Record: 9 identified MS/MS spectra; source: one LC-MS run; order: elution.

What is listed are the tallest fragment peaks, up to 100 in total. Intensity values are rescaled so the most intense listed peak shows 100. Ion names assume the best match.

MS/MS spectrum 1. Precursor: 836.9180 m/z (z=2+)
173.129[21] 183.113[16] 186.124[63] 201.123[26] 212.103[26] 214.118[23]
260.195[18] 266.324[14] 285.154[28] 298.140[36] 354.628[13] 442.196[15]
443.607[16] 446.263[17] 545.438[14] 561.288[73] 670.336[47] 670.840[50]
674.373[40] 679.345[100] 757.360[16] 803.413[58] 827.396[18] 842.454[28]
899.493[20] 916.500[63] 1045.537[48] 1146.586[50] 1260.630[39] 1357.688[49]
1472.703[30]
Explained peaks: 679.345 (y12²⁺), 561.288 (y5), 916.500 (y8), 803.413 (y7), 670.840 (y12-NH3²⁺), 1146.586 (y10), 1357.688 (y12), 1045.537 (y9), 670.336 (y12-H2O²⁺), 674.373 (y6), 1260.630 (y11), 298.140 (b3-H2O), 1472.703 (y13), 212.103 (internal-PN), 201.123 (b2), 173.129 (a2), 260.195 (y2), 446.263 (y4), 183.113 (b2-H2O), 442.196 (internal-PNTE)
Top candidate: VTDPNTEIEIN[Deamidated]GELK
ID confidence: 99%
Lower-ranked matches: none
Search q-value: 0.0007; Organism: Aquifex aeolicus

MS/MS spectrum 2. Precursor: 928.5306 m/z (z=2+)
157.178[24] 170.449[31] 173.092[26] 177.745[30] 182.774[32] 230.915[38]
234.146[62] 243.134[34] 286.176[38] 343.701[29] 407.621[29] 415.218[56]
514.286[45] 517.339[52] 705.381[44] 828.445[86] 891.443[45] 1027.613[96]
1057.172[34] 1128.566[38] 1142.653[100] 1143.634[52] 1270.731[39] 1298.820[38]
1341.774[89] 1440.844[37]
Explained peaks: 1142.653 (y11), 1027.613 (y10), 1341.774 (y13), 828.445 (b8), 234.146 (y2), 415.218 (b4), 517.339 (y5), 514.286 (b5), 705.381 (b14²⁺), 1270.731 (y12), 286.176 (b3), 1440.844 (y14), 243.134 (internal-IE), 173.092 (b2)
Top candidate: TAIEVAKDPNISVALVSK selected as M+1
ID confidence: 99%
Lower-ranked matches: none
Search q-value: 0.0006; Organism: Aquifex aeolicus

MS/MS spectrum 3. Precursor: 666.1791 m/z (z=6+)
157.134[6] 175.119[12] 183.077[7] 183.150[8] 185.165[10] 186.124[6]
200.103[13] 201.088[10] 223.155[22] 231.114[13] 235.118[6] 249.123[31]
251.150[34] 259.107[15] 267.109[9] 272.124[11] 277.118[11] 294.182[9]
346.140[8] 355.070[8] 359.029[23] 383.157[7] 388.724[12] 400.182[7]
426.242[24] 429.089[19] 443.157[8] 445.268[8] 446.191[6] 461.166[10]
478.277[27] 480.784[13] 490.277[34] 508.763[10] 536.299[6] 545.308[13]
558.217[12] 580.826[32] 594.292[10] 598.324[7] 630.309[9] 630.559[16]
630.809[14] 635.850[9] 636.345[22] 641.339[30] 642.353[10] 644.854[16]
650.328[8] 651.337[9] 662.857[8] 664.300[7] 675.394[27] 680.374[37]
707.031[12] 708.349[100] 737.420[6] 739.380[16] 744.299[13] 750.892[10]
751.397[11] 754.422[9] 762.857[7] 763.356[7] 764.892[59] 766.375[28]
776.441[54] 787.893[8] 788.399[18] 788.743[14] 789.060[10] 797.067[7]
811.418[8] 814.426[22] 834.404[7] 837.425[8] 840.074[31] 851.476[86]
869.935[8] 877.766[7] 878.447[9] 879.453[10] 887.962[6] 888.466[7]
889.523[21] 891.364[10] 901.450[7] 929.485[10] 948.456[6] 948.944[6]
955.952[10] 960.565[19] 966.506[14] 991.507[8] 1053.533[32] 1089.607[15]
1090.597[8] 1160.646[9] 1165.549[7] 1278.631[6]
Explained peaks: 708.349 (b14²⁺), 764.892 (b15²⁺), 776.441 (y7), 680.374 (y13²⁺), 490.277 (y4), 251.150 (b2), 580.826 (y11²⁺), 840.074 (b23³⁺), 766.375 (b7), 675.394 (y6), 636.345 (y12-NH3²⁺), 814.426 (b16²⁺), 223.155 (a2), 889.523 (y8), 960.565 (y9), 788.399 (y21³⁺), 644.854 (y12²⁺), 739.380 (y20³⁺), 1089.607 (y10), 200.103 (internal-AQ), 480.784 (y9²⁺), 545.308 (y10²⁺), 707.031 (y19³⁺), 175.119 (y1), 388.724 (y7²⁺), 272.124 (internal-AEA), 879.453 (b8), 201.088 (internal-AE), 508.763 (b9²⁺), 594.292 (b12²⁺), 267.109 (internal-HE), 1160.646 (y11), 635.850 (y12-H2O²⁺), 991.507 (y18²⁺), 445.268 (y8²⁺), 797.067 (b22³⁺), 901.450 (b25³⁺), 888.466 (b17²⁺ 13C), 877.766 (b24³⁺), 183.077 (internal-AE-H2O), 400.182 (internal-AQAE), 186.124 (internal-GK), 536.299 (y10-H2O²⁺), 887.962 (b17²⁺), 235.118 (internal-PH)
Top candidate: HLGETIDIHGGGLDLVFPHHENEIAQAEAITGKPFAR selected as M+2
ID confidence: 99%
Lower-ranked matches: none
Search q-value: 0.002; Organism: Aquifex aeolicus

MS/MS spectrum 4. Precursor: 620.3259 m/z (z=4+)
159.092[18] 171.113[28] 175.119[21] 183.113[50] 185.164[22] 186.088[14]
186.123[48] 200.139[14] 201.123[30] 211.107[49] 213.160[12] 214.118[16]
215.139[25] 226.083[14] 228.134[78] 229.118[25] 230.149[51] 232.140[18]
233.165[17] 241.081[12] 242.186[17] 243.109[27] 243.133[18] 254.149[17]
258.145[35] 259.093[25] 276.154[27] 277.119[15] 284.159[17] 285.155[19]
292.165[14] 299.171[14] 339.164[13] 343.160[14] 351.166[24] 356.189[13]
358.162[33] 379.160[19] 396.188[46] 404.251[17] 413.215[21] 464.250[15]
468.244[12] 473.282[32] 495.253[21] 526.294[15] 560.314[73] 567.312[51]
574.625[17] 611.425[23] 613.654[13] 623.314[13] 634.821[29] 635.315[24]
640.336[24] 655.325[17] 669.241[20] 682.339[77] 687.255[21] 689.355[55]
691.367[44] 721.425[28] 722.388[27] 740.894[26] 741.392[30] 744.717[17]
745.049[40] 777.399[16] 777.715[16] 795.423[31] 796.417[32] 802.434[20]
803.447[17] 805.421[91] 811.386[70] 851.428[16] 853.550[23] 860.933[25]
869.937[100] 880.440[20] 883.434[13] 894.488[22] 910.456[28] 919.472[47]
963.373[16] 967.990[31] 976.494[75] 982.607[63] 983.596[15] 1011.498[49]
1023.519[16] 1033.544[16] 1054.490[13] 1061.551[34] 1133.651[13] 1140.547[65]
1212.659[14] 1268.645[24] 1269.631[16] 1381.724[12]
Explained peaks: 869.937 (y14²⁺), 805.421 (y13²⁺), 228.134 (b2), 682.339 (y5), 976.494 (y16²⁺), 811.386 (y6), 1140.547 (y9), 567.312 (y4), 183.113 (internal-TV-H2O), 211.107 (b2-NH3), 1011.498 (y8), 186.123 (internal-NV-CO), 919.472 (y15²⁺), 396.188 (b4-NH3), 691.367 (y11²⁺), 258.145 (y2-H2O), 1061.551 (y18²⁺), 358.162 (internal-VEE), 796.417 (y13-H2O²⁺), 967.990 (y16-NH3²⁺), 741.392 (y12²⁺ 13C), 201.123 (internal-TV), 634.821 (y10²⁺), 171.113 (internal-GI), 910.456 (y7), 243.109 (internal-NQ), 722.388 (b7-NH3), 276.154 (y2), 740.894 (y12²⁺), 259.093 (internal-EE), 860.933 (y14-H2O²⁺), 229.118 (internal-VE), 640.336 (b6), 1268.645 (y10), 185.164 (internal-VL-CO), 413.215 (b4), 285.155 (internal-GIN), 242.186 (internal-LK), 404.251 (y3), 284.159 (y4²⁺), 214.118 (internal-NV), 777.715 (b20³⁺), 851.428 (b8-NH3), 526.294 (b5), 200.139 (a2), 299.171 (internal-QGI), 292.165 (internal-YK), 343.160 (internal-NVE), 186.088 (internal-QG), 356.189 (b3), 623.314 (b6-NH3), 339.164 (b3-NH3), 213.160 (internal-VL), 1381.724 (y11), 241.081 (internal-EE-H2O)
Top candidate: LNQGINVEEVLKETVEDYKEK selected as M+1
ID confidence: 99%
Lower-ranked matches: none
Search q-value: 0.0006; Organism: Aquifex aeolicus

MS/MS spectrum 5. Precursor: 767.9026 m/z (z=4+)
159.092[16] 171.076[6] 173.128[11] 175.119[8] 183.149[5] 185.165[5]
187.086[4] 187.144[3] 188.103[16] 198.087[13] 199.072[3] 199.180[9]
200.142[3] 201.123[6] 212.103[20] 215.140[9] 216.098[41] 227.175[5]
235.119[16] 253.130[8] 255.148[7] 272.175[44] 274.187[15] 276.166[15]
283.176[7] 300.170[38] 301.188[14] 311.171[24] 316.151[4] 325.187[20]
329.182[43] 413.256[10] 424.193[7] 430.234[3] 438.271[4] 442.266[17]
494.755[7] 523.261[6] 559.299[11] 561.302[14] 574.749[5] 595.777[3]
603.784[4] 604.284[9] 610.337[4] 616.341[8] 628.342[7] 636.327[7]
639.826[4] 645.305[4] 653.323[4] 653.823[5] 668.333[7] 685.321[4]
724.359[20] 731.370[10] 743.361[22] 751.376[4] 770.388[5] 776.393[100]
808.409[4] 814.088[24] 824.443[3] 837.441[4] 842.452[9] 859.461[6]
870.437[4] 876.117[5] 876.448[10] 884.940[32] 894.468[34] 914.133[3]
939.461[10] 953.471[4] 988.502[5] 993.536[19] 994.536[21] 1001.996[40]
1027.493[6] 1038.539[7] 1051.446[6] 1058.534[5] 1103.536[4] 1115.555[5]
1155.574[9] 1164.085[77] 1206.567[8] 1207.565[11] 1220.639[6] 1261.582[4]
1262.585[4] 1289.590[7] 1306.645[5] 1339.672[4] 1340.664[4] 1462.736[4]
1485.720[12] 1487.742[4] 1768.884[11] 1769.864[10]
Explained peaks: 776.393 (y21³⁺), 1164.085 (y21²⁺), 272.175 (internal-LW-CO), 329.182 (b3), 216.098 (b2), 1001.996 (y18²⁺), 300.170 (internal-LW), 884.940 (y16²⁺), 814.088 (y22³⁺), 311.171 (b3-H2O), 743.361 (y13²⁺), 325.187 (internal-IPN), 212.103 (internal-PN), 442.266 (b4), 235.119 (internal-PH), 188.103 (a2), 159.092 (imm. W), 274.187 (y2), 301.188 (a3), 198.087 (b2-H2O), 1485.720 (y13), 1768.884 (y16), 559.299 (internal-PNLPH), 413.256 (internal-LLW), 731.370 (y6), 876.448 (y23³⁺ 13C), 199.180 (internal-LL-CO), 215.140 (internal-TL), 1155.574 (y21-NH3²⁺), 175.119 (y1), 616.341 (y5), 1289.590 (y11), 628.342 (b5), 494.755 (y8²⁺), 668.333 (y18³⁺), 1220.639 (y22²⁺), 859.461 (y7), 227.175 (internal-LL), 988.502 (y8), 876.117 (y23³⁺), 1058.534 (y19²⁺), 1115.555 (y20²⁺), 1103.536 (y9), 645.305 (y11²⁺), 953.471 (y17²⁺), 438.271 (internal-IPNL), 610.337 (b5-H2O), 187.144 (internal-TL-CO), 430.234 (y7²⁺), 199.072 (b2-NH3)
Top candidate: NTLLWIPNLPHPSVPVGEDEKDNVEVR selected as M+1
ID confidence: 99%
Lower-ranked matches: none
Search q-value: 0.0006; Organism: Aquifex aeolicus

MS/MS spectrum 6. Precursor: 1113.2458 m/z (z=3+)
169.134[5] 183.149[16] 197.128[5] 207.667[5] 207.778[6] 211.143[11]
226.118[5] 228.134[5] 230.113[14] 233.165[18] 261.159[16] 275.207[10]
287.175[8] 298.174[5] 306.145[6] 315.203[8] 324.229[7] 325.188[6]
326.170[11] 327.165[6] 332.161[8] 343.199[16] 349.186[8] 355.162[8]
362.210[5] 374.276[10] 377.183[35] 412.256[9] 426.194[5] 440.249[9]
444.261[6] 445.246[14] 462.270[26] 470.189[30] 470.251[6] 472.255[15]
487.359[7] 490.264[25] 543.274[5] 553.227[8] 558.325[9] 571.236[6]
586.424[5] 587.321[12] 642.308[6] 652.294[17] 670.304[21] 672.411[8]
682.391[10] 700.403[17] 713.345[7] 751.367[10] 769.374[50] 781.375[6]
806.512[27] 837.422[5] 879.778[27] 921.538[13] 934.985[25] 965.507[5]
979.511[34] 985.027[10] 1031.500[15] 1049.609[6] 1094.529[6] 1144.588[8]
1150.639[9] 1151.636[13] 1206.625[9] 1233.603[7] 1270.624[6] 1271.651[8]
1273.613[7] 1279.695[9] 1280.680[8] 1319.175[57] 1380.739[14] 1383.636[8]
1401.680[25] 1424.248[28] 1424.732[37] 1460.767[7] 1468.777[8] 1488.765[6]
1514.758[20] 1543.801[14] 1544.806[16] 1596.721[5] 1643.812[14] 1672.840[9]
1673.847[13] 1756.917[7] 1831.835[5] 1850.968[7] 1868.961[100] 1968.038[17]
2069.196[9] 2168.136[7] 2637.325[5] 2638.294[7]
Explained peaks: 1868.961 (y16), 1319.175 (y24²⁺), 377.183 (internal-FTGA), 470.189 (internal-PEGAD), 1424.248 (y26²⁺), 806.512 (y7), 462.270 (a5), 490.264 (b5), 934.985 (y16²⁺), 233.165 (a2), 1968.038 (y17), 700.403 (b7), 261.159 (b2), 1544.806 (y13 13C), 472.255 (b5-H2O), 1380.739 (y12), 1543.801 (y13), 230.113 (internal-TGA), 921.538 (y8), 1673.847 (y14 13C), 1151.636 (y10 13C), 587.321 (b6), 326.170 (internal-PVE), 682.391 (b7-H2O), 374.276 (y3), 275.207 (y2), 1150.639 (y10), 1279.695 (y11), 1672.840 (y14), 672.411 (a7), 355.162 (internal-PEGA), 1468.777 (b15), 1850.968 (y16-H2O), 487.359 (y4), 2168.136 (y19), 1049.609 (y9), 306.145 (internal-FTG), 571.236 (internal-PEGADT), 1270.624 (b13), 327.165 (internal-TGAP), 2637.325 (y24), 965.507 (b10-H2O), 226.118 (internal-GAP), 586.424 (y5), 362.210 (b3)
Top candidate: IFTGAPIPEGADTVVPVEYTETQDGYVIVKK selected as M+1
ID confidence: 99%
Lower-ranked matches: none
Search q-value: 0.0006; Organism: Aquifex aeolicus

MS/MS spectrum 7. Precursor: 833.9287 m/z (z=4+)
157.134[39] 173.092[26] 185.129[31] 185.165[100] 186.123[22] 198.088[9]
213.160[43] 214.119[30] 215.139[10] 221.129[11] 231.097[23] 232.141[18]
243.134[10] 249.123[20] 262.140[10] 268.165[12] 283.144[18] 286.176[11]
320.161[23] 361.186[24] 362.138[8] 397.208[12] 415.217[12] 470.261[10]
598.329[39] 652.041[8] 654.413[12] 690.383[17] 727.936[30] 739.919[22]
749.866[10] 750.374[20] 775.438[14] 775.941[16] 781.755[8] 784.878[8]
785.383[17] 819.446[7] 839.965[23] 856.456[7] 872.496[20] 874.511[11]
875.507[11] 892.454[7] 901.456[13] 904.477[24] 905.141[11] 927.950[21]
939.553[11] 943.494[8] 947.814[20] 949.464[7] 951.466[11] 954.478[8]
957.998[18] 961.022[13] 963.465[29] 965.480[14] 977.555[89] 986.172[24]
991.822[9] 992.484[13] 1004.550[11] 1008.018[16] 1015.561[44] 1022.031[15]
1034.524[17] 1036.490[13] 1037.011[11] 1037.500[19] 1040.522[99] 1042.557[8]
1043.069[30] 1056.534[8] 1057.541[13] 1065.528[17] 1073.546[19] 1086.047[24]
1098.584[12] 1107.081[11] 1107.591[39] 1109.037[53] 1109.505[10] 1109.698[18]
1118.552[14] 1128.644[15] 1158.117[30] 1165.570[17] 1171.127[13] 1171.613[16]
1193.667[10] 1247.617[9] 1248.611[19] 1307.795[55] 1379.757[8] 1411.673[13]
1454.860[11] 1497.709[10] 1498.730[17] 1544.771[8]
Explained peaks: 185.165 (a2), 1040.522 (y26³⁺), 213.160 (b2), 1107.591 (y19²⁺ 13C), 904.477 (y16²⁺), 986.172 (y25³⁺), 839.965 (y15²⁺), 739.919 (y13²⁺), 947.814 (y24³⁺), 1248.611 (b10), 1073.546 (y27³⁺), 690.383 (y12²⁺), 775.941 (y14²⁺ 13C), 775.438 (y14²⁺), 1411.673 (b11), 1171.127 (y20²⁺), 961.022 (y17²⁺), 1098.584 (y19-NH3²⁺), 268.165 (internal-VSV-H2O), 1107.081 (y19²⁺), 286.176 (internal-VSV), 262.140 (y2), 1193.667 (y10), 1379.757 (y12), 1042.557 (y18²⁺)
Top candidate: IVYDEEELKEYLEEAVSVSHERPVLIDK selected as M+1
ID confidence: 99%
Lower-ranked matches: none
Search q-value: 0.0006; Organism: Aquifex aeolicus

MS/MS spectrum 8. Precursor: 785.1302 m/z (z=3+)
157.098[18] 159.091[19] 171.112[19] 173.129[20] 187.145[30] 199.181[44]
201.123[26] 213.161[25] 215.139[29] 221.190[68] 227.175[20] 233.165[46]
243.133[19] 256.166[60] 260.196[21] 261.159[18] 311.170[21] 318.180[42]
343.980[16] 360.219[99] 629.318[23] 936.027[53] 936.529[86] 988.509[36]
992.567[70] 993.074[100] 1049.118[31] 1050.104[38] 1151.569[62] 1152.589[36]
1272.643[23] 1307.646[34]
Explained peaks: 993.074 (y19²⁺ 13C), 936.529 (y18²⁺ 13C), 992.567 (y19²⁺), 256.166 (b3), 936.027 (y18²⁺), 1049.118 (y20²⁺), 187.145 (y3²⁺), 260.196 (y2), 157.098 (b2)
Top candidate: VGVIIGTGIGGLKDIEDQTLILK selected as M+1
ID confidence: 90%
Lower-ranked matches: none
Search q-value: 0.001; Organism: Aquifex aeolicus

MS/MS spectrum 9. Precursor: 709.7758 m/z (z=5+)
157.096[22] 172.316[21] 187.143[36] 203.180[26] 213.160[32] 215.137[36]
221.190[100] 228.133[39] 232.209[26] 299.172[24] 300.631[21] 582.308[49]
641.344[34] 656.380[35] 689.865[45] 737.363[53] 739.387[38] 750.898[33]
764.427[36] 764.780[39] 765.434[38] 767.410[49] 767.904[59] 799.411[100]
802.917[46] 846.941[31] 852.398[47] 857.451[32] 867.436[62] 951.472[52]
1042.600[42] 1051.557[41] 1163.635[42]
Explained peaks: 799.411 (b17²⁺), 867.436 (y17²⁺), 737.363 (y7), 951.472 (y9), 582.308 (y11²⁺), 767.410 (y15²⁺), 852.398 (y8), 802.917 (y16²⁺), 1163.635 (y11), 228.133 (b3), 187.143 (internal-TL-CO), 215.137 (internal-TL), 213.160 (internal-LV), 846.941 (b18-H2O²⁺), 299.172 (b4), 157.096 (b2)
Top candidate: VGAAVGTGEETLDRVAALVEAGVDVIVVDTAHGHSK selected as M+2
ID confidence: 90%
Lower-ranked matches: none
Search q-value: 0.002; Organism: Aquifex aeolicus

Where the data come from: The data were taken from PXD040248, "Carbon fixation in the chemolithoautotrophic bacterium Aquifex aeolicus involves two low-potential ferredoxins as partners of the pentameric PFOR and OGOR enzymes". The biological source of the sample is Aquifex aeolicus. Sample details: strain: VF5; material: cells; medium: SME mineral medium with H2/CO2 and thiosulfate; time: late exponential phase; extract: soluble fraction. For digestion, trypsin was used. Peptides were fragmented with HCD and the spectra were recorded on Q Exactive.